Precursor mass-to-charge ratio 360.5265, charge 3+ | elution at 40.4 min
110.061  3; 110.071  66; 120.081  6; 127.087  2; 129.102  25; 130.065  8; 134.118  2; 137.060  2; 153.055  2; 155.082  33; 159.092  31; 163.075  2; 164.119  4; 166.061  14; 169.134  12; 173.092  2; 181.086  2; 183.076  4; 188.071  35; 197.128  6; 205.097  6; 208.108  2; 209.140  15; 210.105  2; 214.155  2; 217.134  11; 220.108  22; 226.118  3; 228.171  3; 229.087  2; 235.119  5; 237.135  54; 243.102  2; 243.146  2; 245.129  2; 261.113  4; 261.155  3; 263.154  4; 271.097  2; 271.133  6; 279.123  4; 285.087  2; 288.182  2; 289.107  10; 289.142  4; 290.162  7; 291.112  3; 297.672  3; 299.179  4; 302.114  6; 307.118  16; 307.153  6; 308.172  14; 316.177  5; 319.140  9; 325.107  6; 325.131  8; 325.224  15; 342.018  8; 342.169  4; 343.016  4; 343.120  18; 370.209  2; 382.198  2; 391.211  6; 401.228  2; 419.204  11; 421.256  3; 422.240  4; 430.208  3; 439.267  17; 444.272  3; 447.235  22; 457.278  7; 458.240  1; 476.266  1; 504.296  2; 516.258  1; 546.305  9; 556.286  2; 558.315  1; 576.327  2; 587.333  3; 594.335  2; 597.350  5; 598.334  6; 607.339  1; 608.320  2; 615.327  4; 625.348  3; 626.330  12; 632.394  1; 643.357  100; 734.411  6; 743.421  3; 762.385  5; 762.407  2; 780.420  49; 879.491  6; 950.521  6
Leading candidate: EAVHPVKNW
How sure: almost certain
PTMs: none
Elemental formula: C50H74N14O13
Mass error: +1.6 ppm
Explained intensity: 56%
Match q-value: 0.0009
From protein: Malonyl-CoA decarboxylase, mitochondrial (MLYCD, O95822)
Location: 216-224
Stretches of unproven order: none
Assignments: 110.071: Imm-H, 159.092: Imm-W, 169.134: internal PV-CO, 173.092: a2, 183.076: b2-H2O, 197.128: internal PV, 205.097: y1, 209.140: internal VH-CO, 210.105: b4-H2O++, 228.171: internal VK, 235.119: internal HP, 237.135: internal VH, 243.146: internal KN, 302.114: y2-NH3, 308.172: internal AVH, 319.140: y2, 325.224: internal PVK, 382.198: y6-NH3++, 419.204: b4-H2O, 430.208: y3-NH3, 439.267: internal PVKN, 447.235: y3, 516.258: b5-H2O, 546.305: y4, 615.327: b6-H2O, 626.330: y5-NH3, 643.357: y5, 743.421: b7-H2O, 780.420: y6, 879.491: y7, 950.521: y8

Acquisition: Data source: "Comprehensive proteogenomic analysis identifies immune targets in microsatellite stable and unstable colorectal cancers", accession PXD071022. Source species: Homo sapiens. Sample conditions: material: primary tumor tissue (large intestine); clinical group: colorectal adenocarcinoma; extract: HLA class I peptides (W6/32 immunoprecipitation). The samples were not digested with a protease. What were the spectra measured on? Orbitrap Ascend.